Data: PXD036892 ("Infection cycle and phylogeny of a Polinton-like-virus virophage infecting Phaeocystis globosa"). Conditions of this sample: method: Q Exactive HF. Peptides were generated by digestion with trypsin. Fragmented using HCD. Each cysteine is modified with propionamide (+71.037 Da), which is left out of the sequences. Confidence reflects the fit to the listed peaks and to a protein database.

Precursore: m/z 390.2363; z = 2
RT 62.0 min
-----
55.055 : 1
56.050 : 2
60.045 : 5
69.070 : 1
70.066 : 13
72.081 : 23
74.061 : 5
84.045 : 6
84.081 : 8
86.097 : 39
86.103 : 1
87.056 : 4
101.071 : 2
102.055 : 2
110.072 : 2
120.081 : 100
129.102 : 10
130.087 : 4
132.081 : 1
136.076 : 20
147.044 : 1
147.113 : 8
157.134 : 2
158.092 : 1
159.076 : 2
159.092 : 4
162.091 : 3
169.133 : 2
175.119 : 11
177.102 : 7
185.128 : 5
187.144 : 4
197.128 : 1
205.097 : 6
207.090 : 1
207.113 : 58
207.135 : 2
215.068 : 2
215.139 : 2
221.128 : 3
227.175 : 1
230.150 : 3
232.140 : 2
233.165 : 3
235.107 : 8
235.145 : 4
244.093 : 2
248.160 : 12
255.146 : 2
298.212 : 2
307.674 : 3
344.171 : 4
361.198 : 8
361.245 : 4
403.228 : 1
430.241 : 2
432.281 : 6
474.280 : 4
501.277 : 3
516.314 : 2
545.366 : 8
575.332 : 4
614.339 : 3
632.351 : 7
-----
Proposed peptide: SFLALTK [0.98]
Theoretical neutral mass: 778.4589 Da
Matched intensity: 62%
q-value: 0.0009
From protein: CCR4-NOT transcription complex subunit 10 (PANT1444_LOCUS12925, A0A7S0EVC9)
Residues: 194-200
Residues the ladder does not order: S1-F2
Annotated peaks:
y1 147.11
y2 248.16
y3 361.25
y4 432.28
y5 545.37
b2 235.11
y1-18 129.10
y1-17 130.09
y2-18 230.15
a1 60.05
a2 207.11
internal LA-28 157.13
internal LA 185.13
internal LT-28 187.14
internal LT-18 197.13
internal LT 215.14
internal LAL 298.21
immonium T 74.06
immonium K-17 84.08
immonium L/I 86.10
immonium F 120.08